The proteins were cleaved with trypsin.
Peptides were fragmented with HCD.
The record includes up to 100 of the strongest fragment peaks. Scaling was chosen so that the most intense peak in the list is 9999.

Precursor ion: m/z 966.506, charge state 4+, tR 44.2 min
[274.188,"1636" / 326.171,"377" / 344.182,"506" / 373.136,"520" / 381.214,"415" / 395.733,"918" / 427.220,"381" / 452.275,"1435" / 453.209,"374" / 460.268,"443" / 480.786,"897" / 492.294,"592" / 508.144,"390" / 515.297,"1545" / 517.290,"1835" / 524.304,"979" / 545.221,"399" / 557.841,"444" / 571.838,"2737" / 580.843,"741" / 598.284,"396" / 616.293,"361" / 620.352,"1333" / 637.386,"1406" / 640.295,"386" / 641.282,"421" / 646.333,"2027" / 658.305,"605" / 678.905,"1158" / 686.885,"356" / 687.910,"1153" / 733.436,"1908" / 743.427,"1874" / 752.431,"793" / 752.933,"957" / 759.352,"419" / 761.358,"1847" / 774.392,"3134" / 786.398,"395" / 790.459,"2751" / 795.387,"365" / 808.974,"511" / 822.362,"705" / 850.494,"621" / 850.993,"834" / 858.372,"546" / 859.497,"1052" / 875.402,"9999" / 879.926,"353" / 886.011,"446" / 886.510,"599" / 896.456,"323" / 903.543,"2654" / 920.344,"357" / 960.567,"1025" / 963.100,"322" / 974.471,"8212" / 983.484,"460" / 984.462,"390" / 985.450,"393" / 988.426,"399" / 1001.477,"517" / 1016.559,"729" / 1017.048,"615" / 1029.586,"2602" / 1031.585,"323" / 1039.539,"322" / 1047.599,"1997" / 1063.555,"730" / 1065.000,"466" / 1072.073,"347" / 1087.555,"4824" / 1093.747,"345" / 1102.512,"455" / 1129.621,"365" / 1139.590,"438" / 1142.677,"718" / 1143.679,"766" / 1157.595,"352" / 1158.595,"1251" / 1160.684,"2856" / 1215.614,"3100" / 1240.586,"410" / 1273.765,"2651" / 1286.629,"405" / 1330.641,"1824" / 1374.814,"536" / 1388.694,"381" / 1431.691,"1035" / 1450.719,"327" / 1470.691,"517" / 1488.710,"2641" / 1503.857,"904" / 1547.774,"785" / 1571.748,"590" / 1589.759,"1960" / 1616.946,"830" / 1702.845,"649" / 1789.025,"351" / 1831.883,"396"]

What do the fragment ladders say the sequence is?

The precursor appears at m/z 966.506 with charge 4+; its neutral mass is 3861.995 Da.

y-ion series, C-terminus onward, starting at 19.018 (water plus a proton):
y2 274.188: +255.170 = possibly R + V (order not shown)
y3 460.268: +186.080 = W
y4 517.290: +57.022 = G
y5 646.333: +129.043 = E
y6 761.358: +115.025 = D
y7 875.402: +114.044 = N
y8 974.471: +99.069 = V
y9 1087.555: +113.084 = L/I
y10 1158.595: +71.040 = A
y11 1215.614: +57.019 = G
y12 1330.641: +115.027 = D
y13 1431.691: +101.050 = T
y14 1488.710: +57.019 = G
y15 1589.759: +101.049 = T
y16 1702.845: +113.086 = L/I
y17 1831.883: +129.038 = E
MH+ - last y ion: 2031.12 = an open gap

The b series goes from the N-terminus, and its starting value is a proton (1.007):
b? 492.294: +491.287 = an open gap
b? 620.352: +128.058 = possibly Q, or A + G (order not shown)
b? 733.436: +113.084 = L/I
b? 790.459: +57.023 = G
b? 903.543: +113.084 = L/I
b? 960.567: +57.024 = G
b? 1047.599: +87.032 = S
b? 1160.684: +113.085 = L/I
b? 1273.765: +113.081 = L/I
b? 1374.814: +101.049 = T
b? 1503.857: +129.043 = E
b? 1616.946: +113.089 = L/I
b? 1789.025: +172.079 = possibly A + T (order not shown)

Across the two ladders, b 1789.025 to the complement of y 1831.883: 243.10 = possibly D + Q, or E + N, or G + W (order not shown)

That gives [gap 491.287][gap 128.058]LGLGSLLTEL[gap 172.079][gap 243.10]ELTGTDGALVNDEGW[gap 255.170]; these steps do not settle the rest. L is written for L/I.

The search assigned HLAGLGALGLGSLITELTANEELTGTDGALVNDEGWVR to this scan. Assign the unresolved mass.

HLAGL weighs 491.286, for the gap of 491.287.
GA weighs 128.059, for the gap of 128.058.
TA weighs 172.085, for the gap of 172.079.
NE weighs 243.086, for the gap of 243.10.
VR weighs 255.170, for the gap of 255.170.
Total: 3861.975 Da calculated, 3861.995 Da from the precursor.

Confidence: secure, 99%
Labelled peaks: y7 = 875.402 | y8 = 974.471 | y9 = 1087.555 | y11 = 1215.614 | b13 = 1160.684 | b9 = 790.459 | b13-H2O++ = 571.838 | b10 = 903.543 | b14 = 1273.765 | y14 = 1488.710 | b12-H2O = 1029.586 | y5 = 646.333 | b12 = 1047.599 | y15 = 1589.759 | b8 = 733.436 | b16-H2O++ = 743.427 | y6 = 761.358 | y4 = 517.290 | y12 = 1330.641 | y2 = 274.188 | b12-H2O++ = 515.297 | b10++ = 452.275 | b14++ = 637.386 | b7 = 620.352 | y10 = 1158.595 | b15-H2O++ = 678.905 | b15++ = 687.910 | b18++ = 859.497 | y13 = 1431.691 | b11 = 960.567 | b12++ = 524.304 | b16++ 13C = 752.933 | b9++ = 395.733 | b16 = 1503.857 | b11++ = 480.786 | b18-H2O++ 13C = 850.993 | b17 = 1616.946 | b16++ = 752.431 | b13-H2O 13C = 1143.679 | b13++ = 580.843 | b21++ = 1016.559 | b13-H2O = 1142.677 | y16 = 1702.845 | b18-H2O++ = 850.494 | b19-H2O++ 13C = 886.510 | b5 = 492.294 | y15-H2O = 1571.748 | y7-NH3 = 858.372 | b15 = 1374.814 | internal NEE = 373.136 | y14-H2O = 1470.691 | b17++ = 808.974 | internal ITE = 344.182 | y20-NH3++ = 1065.000 | b19-H2O++ = 886.011 | y3 = 460.268 | y17 = 1831.883 | internal ITE-H2O = 326.171 | y15++ = 795.387 | b19 = 1789.025 | b22-H2O++ = 1072.073